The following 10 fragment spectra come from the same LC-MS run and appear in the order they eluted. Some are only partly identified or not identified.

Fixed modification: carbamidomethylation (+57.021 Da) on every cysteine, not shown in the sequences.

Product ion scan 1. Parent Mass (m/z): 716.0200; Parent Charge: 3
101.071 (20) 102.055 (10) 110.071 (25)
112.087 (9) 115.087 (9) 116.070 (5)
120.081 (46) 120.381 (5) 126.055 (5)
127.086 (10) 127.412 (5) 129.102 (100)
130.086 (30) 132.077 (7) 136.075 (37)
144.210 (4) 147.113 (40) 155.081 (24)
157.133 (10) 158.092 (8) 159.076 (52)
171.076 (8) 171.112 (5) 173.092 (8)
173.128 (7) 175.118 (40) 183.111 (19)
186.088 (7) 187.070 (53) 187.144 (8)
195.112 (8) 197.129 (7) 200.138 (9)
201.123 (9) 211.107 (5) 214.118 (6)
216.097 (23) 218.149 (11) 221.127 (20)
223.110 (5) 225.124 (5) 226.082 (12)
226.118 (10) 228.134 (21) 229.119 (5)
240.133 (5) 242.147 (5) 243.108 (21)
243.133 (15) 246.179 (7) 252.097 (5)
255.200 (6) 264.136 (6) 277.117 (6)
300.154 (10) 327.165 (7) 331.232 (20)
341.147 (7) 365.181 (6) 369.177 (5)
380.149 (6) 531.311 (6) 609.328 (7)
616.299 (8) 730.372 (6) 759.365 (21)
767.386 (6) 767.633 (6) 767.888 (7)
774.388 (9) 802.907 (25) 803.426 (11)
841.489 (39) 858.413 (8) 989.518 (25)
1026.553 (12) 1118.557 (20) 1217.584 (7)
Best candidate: DALNQATSQVESKQN[Deamidated]AELAK
P(correct): 55%
Close rivals: DALNQATSQVESKQ[Deamidated]NAELAK, 35%
The doubt is over which residue is modified.
Ion assignments for the leading candidate:
129.102 → y1-H2O
187.070 → b2
159.076 → a2
147.113 → y1
130.086 → y1-NH3
989.518 → y9
802.907 → y15(2+)
1118.557 → y10
101.071 → imm(Q)
331.232 → y3
218.149 → y2
102.055 → imm(E)
300.154 → b3
201.123 → y2-NH3
200.138 → y2-H2O
774.388 → y7
858.413 → y16-NH3(2+)
767.888 → y14(2+)+i
767.386 → y14(2+)
531.311 → y5

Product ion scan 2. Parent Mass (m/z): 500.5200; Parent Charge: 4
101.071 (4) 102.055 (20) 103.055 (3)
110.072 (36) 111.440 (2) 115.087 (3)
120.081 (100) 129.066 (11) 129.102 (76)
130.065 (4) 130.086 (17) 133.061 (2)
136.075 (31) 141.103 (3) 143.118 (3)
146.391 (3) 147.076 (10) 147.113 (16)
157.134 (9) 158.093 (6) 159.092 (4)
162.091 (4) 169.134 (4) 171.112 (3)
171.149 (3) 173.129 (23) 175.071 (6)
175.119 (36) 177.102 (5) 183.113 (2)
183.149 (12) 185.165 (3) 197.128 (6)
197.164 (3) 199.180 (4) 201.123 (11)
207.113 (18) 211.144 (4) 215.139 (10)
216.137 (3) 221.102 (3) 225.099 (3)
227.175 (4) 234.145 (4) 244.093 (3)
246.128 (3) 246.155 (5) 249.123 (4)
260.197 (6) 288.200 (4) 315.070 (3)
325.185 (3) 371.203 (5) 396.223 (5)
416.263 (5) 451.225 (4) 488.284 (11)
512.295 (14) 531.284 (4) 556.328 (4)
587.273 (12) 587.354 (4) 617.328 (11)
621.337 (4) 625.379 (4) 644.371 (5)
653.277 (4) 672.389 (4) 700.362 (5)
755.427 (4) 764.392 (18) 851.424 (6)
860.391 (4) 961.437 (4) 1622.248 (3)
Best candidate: SSLLKPLN[Deamidated]AITCISEHSK
P(correct): 85%
Close rivals: SSLLKPLNAITCISEHSK with an M+1 precursor, 5%
A deamidated peptide is hard to tell from a heavier isotope of the unmodified one.
Ion assignments for the leading candidate:
129.102 → y1-H2O
110.072 → imm(H)
102.055 → imm(E)
130.086 → y1-NH3
147.113 → y1
587.273 → y5
147.076 → a2
175.071 → b2
177.102 → y3-H2O(2+)
700.362 → y6
371.203 → y3
961.437 → y8
234.145 → y2
860.391 → y7

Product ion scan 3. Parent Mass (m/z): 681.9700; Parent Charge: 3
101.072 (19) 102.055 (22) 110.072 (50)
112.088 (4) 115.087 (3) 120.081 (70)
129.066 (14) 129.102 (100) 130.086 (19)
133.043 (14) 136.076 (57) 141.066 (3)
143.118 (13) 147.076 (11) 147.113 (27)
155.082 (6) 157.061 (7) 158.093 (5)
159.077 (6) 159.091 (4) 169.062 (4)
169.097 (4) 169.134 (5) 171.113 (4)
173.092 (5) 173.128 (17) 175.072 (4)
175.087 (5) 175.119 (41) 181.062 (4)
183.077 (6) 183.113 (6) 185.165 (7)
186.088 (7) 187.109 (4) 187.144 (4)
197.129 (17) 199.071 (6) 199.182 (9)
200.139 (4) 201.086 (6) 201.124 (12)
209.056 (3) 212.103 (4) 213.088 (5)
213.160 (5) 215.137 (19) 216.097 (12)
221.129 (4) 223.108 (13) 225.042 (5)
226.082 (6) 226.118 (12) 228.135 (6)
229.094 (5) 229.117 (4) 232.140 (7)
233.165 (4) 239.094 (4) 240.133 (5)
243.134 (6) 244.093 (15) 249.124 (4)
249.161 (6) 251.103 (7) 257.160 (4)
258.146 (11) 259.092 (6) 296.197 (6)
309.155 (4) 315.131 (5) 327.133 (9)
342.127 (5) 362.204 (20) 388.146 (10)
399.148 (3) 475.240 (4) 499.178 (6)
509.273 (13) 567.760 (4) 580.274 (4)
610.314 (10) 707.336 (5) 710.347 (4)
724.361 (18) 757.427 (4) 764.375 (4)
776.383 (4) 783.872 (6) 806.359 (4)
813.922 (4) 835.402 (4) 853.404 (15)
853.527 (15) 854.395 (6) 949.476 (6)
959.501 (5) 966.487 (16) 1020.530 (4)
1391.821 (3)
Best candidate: SSSAEESGQ[Deamidated]DVLENTFSQK
P(correct): 85%
Close rivals: another sequence or form, 15%
Ion assignments:
129.102 → y1-H2O
120.081 → imm(F)
147.113 → y1
102.055 → imm(E)
362.204 → y3
101.072 → imm(Q)
130.086 → y1-NH3
724.361 → y6
966.487 → y8
244.093 → b3-H2O
853.404 → y7
509.273 → y4
258.146 → y2-NH3
147.076 → a2
610.314 → y5
157.061 → b2-H2O
949.476 → y8-NH3
315.131 → b4-H2O
173.092 → y3-NH3(2+)
707.336 → y6-NH3
257.160 → y2-H2O
835.402 → y7-H2O
175.072 → b2
475.240 → y8-NH3(2+)

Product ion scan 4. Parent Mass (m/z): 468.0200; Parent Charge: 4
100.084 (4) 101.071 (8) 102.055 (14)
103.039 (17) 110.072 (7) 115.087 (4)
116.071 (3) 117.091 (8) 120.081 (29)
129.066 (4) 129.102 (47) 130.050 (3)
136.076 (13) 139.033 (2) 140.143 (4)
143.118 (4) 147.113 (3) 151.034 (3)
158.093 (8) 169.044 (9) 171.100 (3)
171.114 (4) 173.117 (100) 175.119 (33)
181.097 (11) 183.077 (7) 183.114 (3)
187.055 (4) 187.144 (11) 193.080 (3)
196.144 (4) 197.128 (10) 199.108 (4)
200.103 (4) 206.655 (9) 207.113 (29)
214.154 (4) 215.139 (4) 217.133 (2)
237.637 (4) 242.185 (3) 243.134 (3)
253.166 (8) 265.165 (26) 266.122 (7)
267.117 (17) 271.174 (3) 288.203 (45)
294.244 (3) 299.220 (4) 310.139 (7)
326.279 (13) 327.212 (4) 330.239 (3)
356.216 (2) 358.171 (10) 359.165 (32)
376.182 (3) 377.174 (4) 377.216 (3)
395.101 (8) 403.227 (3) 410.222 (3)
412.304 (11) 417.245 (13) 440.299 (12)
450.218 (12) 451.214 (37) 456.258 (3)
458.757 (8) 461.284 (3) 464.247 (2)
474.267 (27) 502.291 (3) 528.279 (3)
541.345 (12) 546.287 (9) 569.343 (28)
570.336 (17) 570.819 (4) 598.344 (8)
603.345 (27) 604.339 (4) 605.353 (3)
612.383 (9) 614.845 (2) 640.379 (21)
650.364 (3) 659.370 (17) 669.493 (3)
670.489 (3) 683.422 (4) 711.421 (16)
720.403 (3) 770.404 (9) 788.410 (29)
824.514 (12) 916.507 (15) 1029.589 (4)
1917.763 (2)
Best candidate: LRGLEAAQIKELEELR with an M+1 precursor
P(correct): 90%
Ion assignments:
288.203 → y2
175.119 → y1
788.410 → y6
569.343 → b5
640.379 → b6
659.370 → y5
711.421 → b7
916.507 → y7
102.055 → imm(E)
417.245 → y3
440.299 → b4
541.345 → a5
412.304 → a4
612.383 → a6
546.287 → y4
770.404 → y6-H2O
458.757 → y7(2+)
158.093 → y1-NH3
101.071 → imm(Q)
253.166 → b2-NH3
570.819 → y9-NH3(2+)
299.220 → a3
1029.589 → y8
683.422 → a7
327.212 → b3
528.279 → y4-H2O
271.174 → y2-NH3
605.353 → b11(2+)
456.258 → int RGLE
650.364 → y11(2+)
614.845 → y10(2+)
356.216 → b7(2+)

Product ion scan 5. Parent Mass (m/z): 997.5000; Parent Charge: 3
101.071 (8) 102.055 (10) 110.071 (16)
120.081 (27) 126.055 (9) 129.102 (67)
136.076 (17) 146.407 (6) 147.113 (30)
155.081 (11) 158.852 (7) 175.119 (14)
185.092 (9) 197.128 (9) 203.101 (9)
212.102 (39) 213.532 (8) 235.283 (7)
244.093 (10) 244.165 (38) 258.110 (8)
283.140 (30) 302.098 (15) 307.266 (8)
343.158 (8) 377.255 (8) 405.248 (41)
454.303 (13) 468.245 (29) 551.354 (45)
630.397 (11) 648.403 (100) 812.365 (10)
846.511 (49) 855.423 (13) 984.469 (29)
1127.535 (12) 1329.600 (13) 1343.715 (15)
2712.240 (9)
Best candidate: GAVDDAIAFGGKTDQEAPNASQPTPPPLPK with an M+1 precursor
P(correct): 75%
Close rivals: GAVDDAIAFGGKTDQ[Deamidated]EAPNASQPTPPPLPK, 10%
A deamidated peptide is hard to tell from a heavier isotope of the unmodified one.
Ion assignments for the leading candidate:
648.403 → y6
129.102 → y1-H2O
846.511 → y8
551.354 → y5
405.248 → int PPPL
212.102 → int PN
244.165 → y2
147.113 → y1
283.140 → int APN
120.081 → imm(F)
1343.715 → y13
302.098 → int DDA
454.303 → y4
244.093 → int DQ
102.055 → imm(E)
101.071 → a2
258.110 → int QE
343.158 → b4

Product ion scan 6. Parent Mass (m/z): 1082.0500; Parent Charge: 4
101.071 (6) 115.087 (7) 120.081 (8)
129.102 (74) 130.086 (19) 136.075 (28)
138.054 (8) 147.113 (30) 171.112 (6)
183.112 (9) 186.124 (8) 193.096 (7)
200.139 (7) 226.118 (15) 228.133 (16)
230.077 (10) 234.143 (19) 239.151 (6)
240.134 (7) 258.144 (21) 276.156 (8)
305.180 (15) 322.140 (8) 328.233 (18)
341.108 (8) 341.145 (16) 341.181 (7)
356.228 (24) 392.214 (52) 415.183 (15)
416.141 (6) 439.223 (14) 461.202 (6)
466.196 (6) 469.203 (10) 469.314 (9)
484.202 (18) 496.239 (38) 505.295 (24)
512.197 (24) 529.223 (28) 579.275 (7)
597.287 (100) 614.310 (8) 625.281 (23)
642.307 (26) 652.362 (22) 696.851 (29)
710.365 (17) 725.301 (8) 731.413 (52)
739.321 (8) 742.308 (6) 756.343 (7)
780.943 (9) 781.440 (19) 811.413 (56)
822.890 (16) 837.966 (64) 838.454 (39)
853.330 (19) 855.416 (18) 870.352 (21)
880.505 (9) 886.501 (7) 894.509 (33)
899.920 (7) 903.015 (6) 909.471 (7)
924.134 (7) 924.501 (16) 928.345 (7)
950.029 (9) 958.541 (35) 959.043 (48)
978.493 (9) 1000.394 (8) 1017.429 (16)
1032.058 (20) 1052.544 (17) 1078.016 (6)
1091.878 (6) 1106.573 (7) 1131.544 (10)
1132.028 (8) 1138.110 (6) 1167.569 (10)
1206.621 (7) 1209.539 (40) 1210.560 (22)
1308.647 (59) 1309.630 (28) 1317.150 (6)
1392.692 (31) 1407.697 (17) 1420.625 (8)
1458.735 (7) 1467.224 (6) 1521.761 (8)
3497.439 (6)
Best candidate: KGAVITQIRLEHDVNIQFPDKDDGNQ[Deamidated]PQDQITITGYEK
P(correct): 45%
Close rivals: KGAVITQIRLEHDVNIQFPDKDDGN[Deamidated]QPQDQITITGYEK, 40%; KGAVITQIRLEHDVNIQFPDKDDGNQPQDQITITGYEK with an M+1 precursor, 15%
Ion assignments for the leading candidate:
597.287 → y5
129.102 → y1-H2O
837.966 → b15(2+)
811.413 → y7
731.413 → b13(2+)
959.043 → b17(2+)+i
496.239 → y4
958.541 → b17(2+)
894.509 → b16(2+)
1392.692 → y12
147.113 → y1
696.851 → y12(2+)
136.075 → imm(Y)
356.228 → b4
258.144 → y2-H2O
1032.058 → b18(2+)
130.086 → y1-NH3
328.233 → a4
710.365 → y6
1052.544 → y9
341.145 → int NQ[Deamidated]P
924.501 → y8
228.133 → int NI
226.118 → int PQ
439.223 → y3
469.203 → int NQ[Deamidated]PQ
1167.569 → y10
780.943 → b14(2+)
978.493 → b26(3+)
469.314 → b5
950.029 → b17-NH3(2+)
1132.028 → y20(2+)
120.081 → b3-H2O(2+)
322.140 → int TGY
276.156 → y2
1521.761 → y13
186.124 → b2
1458.735 → b26-NH3(2+)
240.134 → b3-NH3
341.181 → int PDK
579.275 → y5-H2O
200.139 → int NI-CO
1138.110 → b20(2+)
239.151 → b3-H2O
416.141 → int DGNQ[Deamidated]
1091.878 → b29(3+)
171.112 → int AV
1467.224 → b26(2+)
101.071 → imm(Q)

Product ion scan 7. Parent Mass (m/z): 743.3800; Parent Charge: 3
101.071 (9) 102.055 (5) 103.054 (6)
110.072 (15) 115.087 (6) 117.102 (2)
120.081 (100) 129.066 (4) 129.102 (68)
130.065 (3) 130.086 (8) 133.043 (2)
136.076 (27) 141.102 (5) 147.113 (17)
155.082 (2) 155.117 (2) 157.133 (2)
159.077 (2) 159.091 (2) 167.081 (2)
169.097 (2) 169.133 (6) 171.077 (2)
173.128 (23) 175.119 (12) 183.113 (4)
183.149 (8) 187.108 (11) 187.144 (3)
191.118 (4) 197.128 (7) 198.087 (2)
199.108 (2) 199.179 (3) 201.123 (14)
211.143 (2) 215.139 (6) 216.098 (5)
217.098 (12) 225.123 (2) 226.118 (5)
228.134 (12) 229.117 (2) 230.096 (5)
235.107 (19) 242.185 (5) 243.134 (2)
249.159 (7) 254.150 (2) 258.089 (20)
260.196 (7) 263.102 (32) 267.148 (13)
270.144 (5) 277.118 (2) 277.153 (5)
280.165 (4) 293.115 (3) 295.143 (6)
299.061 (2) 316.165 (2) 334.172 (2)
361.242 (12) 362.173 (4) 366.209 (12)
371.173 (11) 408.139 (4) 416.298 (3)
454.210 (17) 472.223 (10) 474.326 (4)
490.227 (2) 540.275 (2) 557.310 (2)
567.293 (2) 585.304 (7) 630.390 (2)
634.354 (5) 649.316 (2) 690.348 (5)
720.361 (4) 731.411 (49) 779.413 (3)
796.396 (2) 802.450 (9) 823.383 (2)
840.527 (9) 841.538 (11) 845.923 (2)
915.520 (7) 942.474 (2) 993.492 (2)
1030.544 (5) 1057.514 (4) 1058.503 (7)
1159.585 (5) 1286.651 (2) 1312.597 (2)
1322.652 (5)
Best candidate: FDVQSSLKYEDLAPCITLK with an M+1 precursor
P(correct): 90%
Ion assignments:
120.081 → imm(F)
129.102 → y1-H2O
731.411 → y6
263.102 → b2
136.076 → imm(Y)
173.128 → int SL-CO
258.089 → int PC
235.107 → a2
147.113 → y1
201.123 → int SL
228.134 → int VQ
361.242 → y3
366.209 → y6(2+)
371.173 → int PCI
472.223 → b4-H2O
101.071 → imm(Q)
802.450 → y7
130.086 → y1-NH3
585.304 → int PCITL
197.128 → int IT-H2O
260.196 → y2
915.520 → y8
215.139 → int IT
634.354 → y5
1322.652 → y11
230.096 → int PC-CO
141.102 → int AP-CO
242.185 → y2-H2O
102.055 → imm(E)
1030.544 → y9
1159.585 → y10
216.098 → int QS
408.139 → int YED
362.173 → b3
183.113 → int SL-H2O
474.326 → y4
187.144 → int IT-CO
133.043 → imm(C(cam))
1312.597 → b11
198.087 → int QS-H2O
229.117 → int DL
169.097 → int AP
334.172 → a3
490.227 → b4

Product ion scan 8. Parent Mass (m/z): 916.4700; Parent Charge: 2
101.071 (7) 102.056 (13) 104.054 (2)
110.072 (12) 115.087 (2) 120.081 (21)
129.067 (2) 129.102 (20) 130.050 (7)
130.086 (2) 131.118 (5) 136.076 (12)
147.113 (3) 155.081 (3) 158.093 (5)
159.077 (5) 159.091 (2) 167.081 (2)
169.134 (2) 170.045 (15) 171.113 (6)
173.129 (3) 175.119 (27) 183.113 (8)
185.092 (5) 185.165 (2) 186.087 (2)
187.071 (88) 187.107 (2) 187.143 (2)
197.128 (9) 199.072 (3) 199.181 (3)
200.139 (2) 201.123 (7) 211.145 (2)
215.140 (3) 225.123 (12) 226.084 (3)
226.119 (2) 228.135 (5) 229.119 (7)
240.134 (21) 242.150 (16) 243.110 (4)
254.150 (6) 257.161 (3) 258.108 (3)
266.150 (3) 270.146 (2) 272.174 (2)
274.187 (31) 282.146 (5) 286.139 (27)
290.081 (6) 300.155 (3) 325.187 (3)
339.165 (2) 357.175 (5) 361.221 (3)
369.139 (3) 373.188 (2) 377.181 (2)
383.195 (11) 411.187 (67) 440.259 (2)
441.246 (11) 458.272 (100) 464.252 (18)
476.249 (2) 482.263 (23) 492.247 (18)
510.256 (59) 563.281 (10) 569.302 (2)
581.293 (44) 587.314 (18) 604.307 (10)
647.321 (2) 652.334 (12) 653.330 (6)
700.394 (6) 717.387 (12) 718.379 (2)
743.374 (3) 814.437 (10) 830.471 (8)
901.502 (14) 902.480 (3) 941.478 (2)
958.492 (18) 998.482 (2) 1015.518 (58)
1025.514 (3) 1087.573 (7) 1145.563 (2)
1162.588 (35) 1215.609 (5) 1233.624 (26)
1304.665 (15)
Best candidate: Q[Deamidated]LGEVAAFGGSNIEPSVR
P(correct): 85%
Close rivals: QLGEVAAFGGSNIEPSVR with an M+1 precursor, 5%
A deamidated peptide is hard to tell from a heavier isotope of the unmodified one.
Ion assignments for the leading candidate:
458.272 → y4
187.071 → int GE
411.187 → b4-H2O
510.256 → b5-H2O
1015.518 → y10
581.293 → b6-H2O
1162.588 → y11
274.187 → y2
175.119 → y1
286.139 → int GEV
1233.624 → y12
120.081 → imm(F)
587.314 → y5
958.492 → y9
242.150 → int VAA
1304.665 → y13
102.056 → a1
225.123 → b2-H2O
652.334 → b7-H2O
441.246 → y4-NH3
814.437 → y7
201.123 → int EV-CO
229.119 → int EV
700.394 → y6
171.113 → int LG
228.135 → int NI
1215.609 → y12-H2O
357.175 → int NIE
159.077 → int GE-CO
185.092 → int PS
158.093 → y1-NH3
282.146 → b3-H2O
300.155 → b3
215.140 → a2
361.221 → y3
257.161 → y2-NH3
200.139 → int NI-CO
167.081 → int PS-H2O
339.165 → int NIE-H2O
569.302 → y5-H2O
1145.563 → y11-NH3
941.478 → y9-NH3
187.107 → int SV
998.482 → y10-NH3
440.259 → y4-H2O

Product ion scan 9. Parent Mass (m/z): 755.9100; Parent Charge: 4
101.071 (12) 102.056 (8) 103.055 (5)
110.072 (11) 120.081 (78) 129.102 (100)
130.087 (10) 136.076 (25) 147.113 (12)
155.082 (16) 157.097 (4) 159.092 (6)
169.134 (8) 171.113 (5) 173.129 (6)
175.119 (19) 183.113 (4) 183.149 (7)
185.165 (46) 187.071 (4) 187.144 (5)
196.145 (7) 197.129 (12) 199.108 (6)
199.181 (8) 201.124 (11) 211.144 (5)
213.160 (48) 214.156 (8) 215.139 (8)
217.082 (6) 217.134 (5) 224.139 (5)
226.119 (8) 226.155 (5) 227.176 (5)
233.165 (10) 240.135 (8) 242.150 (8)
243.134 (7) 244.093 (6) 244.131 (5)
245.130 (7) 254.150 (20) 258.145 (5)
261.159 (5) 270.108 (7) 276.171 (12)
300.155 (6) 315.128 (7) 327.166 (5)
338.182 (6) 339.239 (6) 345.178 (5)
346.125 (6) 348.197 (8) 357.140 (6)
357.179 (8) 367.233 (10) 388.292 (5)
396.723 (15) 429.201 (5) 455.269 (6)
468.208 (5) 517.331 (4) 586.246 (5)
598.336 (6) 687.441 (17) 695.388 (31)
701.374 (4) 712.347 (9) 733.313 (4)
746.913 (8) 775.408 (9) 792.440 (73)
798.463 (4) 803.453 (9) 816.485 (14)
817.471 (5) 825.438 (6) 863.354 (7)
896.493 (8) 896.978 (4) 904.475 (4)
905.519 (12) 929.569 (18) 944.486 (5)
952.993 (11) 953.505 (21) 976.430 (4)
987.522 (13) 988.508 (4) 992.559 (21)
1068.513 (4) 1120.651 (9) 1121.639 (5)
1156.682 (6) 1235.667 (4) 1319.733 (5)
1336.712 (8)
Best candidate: FKPGVISEELQDALGVTDKSLPPFIYR with an M+1 precursor
P(correct): 90%
Ion assignments:
120.081 → imm(F)
792.440 → y6
695.388 → y5
136.076 → imm(Y)
992.559 → y8
254.150 → int PGV
175.119 → y1
396.723 → y6(2+)
987.522 → b9
905.519 → y7
101.071 → imm(Q)
276.171 → b2
367.233 → int PGVI
775.408 → y6-NH3
1120.651 → y9
803.453 → y14(2+)
242.150 → int ALG
357.179 → int LQD
348.197 → y5(2+)
240.135 → int GVT-H2O
896.493 → y16(2+)
746.913 → y13(2+)
1336.712 → y11
102.056 → imm(E)
315.128 → int QDA
300.155 → int DAL
346.125 → int SEE
338.182 → y2
455.269 → int LPPF
598.336 → y4
345.178 → int TDK
327.166 → int TDK-H2O
258.145 → int GVT
1235.667 → y10

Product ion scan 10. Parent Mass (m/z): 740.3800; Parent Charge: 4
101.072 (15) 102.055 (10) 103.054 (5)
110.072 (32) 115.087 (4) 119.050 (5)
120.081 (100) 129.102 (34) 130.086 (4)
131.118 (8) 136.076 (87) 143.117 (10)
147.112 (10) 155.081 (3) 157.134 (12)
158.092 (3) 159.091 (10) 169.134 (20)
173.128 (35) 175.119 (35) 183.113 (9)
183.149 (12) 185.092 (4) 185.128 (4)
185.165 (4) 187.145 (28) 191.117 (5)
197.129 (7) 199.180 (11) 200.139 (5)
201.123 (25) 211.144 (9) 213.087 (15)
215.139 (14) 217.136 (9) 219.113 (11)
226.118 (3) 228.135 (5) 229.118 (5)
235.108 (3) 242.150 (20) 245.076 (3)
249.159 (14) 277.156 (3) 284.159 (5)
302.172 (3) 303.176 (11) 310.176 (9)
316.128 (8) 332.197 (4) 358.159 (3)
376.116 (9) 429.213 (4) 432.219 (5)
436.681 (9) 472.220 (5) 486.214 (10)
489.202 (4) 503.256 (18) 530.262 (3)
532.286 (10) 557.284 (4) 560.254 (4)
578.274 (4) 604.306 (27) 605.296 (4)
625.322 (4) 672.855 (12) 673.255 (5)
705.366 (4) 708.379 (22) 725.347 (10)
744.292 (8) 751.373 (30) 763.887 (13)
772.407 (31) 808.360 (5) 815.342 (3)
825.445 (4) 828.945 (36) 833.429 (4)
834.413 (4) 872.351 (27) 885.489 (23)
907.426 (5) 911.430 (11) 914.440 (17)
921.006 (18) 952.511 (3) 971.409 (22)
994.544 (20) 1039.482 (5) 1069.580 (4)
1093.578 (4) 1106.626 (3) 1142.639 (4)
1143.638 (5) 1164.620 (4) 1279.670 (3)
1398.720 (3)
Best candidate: TSEHM[Oxidation]AAAGVFALLQAYAFLQYLRDR
P(correct): 99%
Ion assignments:
120.081 → imm(F)
136.076 → imm(Y)
828.945 → y13(2+)
175.119 → y1
110.072 → imm(H)
772.407 → y12(2+)
872.351 → b9
885.489 → y14(2+)
708.379 → y11(2+)
971.409 → b10
994.544 → y16(2+)
242.150 → int LQ
921.006 → y15(2+)
101.072 → imm(Q)
249.159 → int YL-CO
763.887 → y12-NH3(2+)
672.855 → y10(2+)
157.134 → int AL-CO
219.113 → int FA
102.055 → imm(E)
486.214 → b10(2+)
436.681 → b9(2+)
744.292 → b7
228.135 → int AGV
284.159 → y6(3+)
907.426 → b10-CH4SO
808.360 → b9-CH4SO
673.255 → b6
191.117 → int FA-CO
1143.638 → y20(2+)
185.128 → int AL
705.366 → y5-NH3
429.213 → y3-NH3
833.429 → y6-NH3
1093.578 → y8-NH3
1164.620 → y9-NH3
332.197 → int FAL
1398.720 → y11-NH3
158.092 → y1-NH3
277.156 → int YL
235.108 → int AY
815.342 → b8

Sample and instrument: Source organism: Homo sapiens. Sample conditions: material: fibroblast cells; treatment: interleukin 1-beta; extract: nuclear protein fraction; method: data-dependent LC-MS/MS, Q Exactive, label-free. Proteins were digested with trypsin. Fragmentation technique: HCD.